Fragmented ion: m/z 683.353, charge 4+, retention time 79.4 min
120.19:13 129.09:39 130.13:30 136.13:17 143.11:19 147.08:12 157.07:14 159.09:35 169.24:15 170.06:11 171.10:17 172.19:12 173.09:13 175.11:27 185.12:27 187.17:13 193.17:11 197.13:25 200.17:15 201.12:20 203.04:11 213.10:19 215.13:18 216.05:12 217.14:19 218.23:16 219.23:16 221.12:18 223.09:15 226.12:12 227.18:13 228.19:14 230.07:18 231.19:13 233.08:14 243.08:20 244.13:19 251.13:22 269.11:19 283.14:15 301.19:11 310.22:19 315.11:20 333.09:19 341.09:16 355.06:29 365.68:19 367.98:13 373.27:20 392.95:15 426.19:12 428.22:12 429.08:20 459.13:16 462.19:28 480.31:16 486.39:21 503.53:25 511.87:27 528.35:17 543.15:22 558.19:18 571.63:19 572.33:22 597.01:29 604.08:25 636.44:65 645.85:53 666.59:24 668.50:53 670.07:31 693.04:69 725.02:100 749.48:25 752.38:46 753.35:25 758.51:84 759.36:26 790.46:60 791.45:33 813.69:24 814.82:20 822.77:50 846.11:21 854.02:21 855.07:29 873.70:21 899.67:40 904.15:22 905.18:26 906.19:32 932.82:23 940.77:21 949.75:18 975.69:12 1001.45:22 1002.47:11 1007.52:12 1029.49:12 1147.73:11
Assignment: ENAKPVIVATQMLESM[Oxidation]IENSRPTR (confidence 0.99)
Modifications: oxidation on M16; Theoretical neutral mass: 2729.3840 Da; Explained intensity: 18%; From protein: Pyruvate kinase (pyk, I7GAS3); Location: 267-290; Protein's organism: Mycolicibacterium smegmatis; Order taken from the database: E1-A3, K4-I7, T10-Q11, E14-R21, P22-T23
Explained peaks: 175.11 -> y1, 373.27 -> y3, 668.50 -> y11²⁺, 725.02 -> y12²⁺, 790.46 -> y13²⁺, 905.18 -> y15²⁺, 940.77 -> y16²⁺, 315.11 -> b3, 752.38 -> b7, 157.07 -> y1-H2O, 226.12 -> b2-H2O, 426.19 -> b4-NH3 or b8²⁺, 753.35 -> b7 M+1

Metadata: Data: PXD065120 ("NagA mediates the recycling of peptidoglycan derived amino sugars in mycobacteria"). Taxonomy: Mycolicibacterium smegmatis. Conditions of this sample: material: whole cells; medium: Middlebrook 7H9; time: mid-exponential phase (OD600 0.8); genotype: nagA deletion mutant. Protease used: trypsin. Instrument: Orbitrap Fusion. Expect fragment mass errors of up to 0.5 m/z.